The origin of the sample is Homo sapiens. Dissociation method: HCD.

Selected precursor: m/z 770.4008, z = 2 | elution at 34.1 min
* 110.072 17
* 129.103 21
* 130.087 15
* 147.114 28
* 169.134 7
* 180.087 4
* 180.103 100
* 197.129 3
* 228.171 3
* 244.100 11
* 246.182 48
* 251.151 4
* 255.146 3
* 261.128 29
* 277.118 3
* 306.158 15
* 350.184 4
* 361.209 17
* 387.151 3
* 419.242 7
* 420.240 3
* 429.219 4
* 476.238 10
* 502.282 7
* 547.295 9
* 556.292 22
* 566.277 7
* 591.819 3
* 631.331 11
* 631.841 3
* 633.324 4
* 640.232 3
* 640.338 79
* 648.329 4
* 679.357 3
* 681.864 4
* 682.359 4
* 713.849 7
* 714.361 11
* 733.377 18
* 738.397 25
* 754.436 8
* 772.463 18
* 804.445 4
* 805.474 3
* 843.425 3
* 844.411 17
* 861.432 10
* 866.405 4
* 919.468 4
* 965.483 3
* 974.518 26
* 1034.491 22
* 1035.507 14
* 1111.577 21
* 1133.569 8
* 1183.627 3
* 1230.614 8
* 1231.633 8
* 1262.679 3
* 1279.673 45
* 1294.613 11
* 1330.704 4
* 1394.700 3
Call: IM[Oxidation]PAHLQTGVDDVK, very high, 99%
Modifications: oxidation on M2
Formula: C66H110N18O22S
Precursor error: +7.0 ppm
Share of listed intensity explained: 67%
Bond coverage: 12 of 13
Neutral mass: 1538.787 Da
Order not shown by the fragments: T8-G9
Fragment matches:
- 640.338: y12^2
- 246.182: y2
- 1279.673: y12
- 261.128: b2
- 147.114: y1
- 974.518: y9
- 738.397: precursor-CH4SO^2
- 556.292: y10^2
- 1111.577: y10
- 129.103: y1-H2O
- 733.377: y7
- 844.411: y8-NH3
- 110.072: Imm-H
- 361.209: y3
- 130.087: y1-NH3
- 306.158: PAH internal
- 1294.613: b12
- 631.331: y12-H2O^2
- 861.432: y8
- 476.238: y4
- 547.295: y10-H2O^2
- 1230.614: b12-CH4SO
- 502.282: b5-CH4SO
- 419.242: PAHL internal
- 566.277: b5
- 713.849: y13^2
- 429.219: b4
- 251.151: HL internal
- 197.129: b2-CH4SO
- 228.171: y2-H2O
- 591.819: y11^2
- 679.357: b6
- 387.151: GVDD internal
- 843.425: y8-H2O
- 965.483: b9